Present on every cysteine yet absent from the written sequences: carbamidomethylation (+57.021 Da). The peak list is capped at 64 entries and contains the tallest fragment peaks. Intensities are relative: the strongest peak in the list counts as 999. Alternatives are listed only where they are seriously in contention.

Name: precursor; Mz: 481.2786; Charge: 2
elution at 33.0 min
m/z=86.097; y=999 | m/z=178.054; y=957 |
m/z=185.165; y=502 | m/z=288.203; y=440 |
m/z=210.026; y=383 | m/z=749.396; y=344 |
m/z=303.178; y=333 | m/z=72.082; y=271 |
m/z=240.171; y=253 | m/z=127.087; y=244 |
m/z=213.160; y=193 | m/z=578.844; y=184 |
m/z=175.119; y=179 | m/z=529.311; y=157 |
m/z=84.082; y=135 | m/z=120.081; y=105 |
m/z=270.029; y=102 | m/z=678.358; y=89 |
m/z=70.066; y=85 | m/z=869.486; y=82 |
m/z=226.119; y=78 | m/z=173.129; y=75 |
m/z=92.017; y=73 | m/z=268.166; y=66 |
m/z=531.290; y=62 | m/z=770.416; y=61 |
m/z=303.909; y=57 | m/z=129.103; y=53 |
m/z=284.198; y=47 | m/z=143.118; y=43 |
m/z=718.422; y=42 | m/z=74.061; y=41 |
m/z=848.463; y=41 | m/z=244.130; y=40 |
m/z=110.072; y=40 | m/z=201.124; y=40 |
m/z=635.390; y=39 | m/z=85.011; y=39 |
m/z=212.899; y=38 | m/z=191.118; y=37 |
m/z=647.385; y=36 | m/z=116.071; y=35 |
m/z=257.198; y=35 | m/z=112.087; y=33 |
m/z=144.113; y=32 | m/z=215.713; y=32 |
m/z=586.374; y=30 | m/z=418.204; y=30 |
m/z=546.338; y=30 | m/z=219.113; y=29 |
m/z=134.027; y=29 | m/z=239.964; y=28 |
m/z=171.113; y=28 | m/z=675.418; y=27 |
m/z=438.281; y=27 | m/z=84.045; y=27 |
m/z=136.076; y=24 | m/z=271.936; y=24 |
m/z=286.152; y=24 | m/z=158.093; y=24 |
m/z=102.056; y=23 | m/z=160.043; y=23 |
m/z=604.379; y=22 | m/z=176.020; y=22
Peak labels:
- 175.119: y1 +R
- 303.178: y2 +Q
- 418.204: y3 +D
- 531.290: y4 +L
- 678.358: y5 +F
- 749.396: y6 +A
- 848.463: y7 +V
- 213.160: b2 +IV
- 284.198: b3 +A
- 158.093: y1-NH3
- 286.152: y2-NH3
- 770.416: b7-NH3
- 185.165: a2
- 143.118: internal-VA-CO
- 171.113: internal-VA
- 191.118: internal-AF-CO
- 219.113: internal-AF
- 72.082: Imm-V
- 84.045: Imm-Q-NH3
- 86.097: Imm-L/I
- 112.087: Imm-R-NH3
- 120.081: Imm-F
Peptide call: IVAFLDQR, 0.99
Mass error: +3.5 ppm
Backbone bonds with an ion: 7 of 7
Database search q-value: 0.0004
From protein: Putative Quinol-cytochrome c reductase, cytochrome b subunit (NITINOP_1592, A0A0S4KQD7)
Species: Candidatus Nitrospira
Order taken from the database: none

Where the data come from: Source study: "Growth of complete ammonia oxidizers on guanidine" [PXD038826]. organism=Candidatus Nitrospira inopinata. Enzyme: trypsin. Instrument: Q Exactive HF (fragmentation by HCD).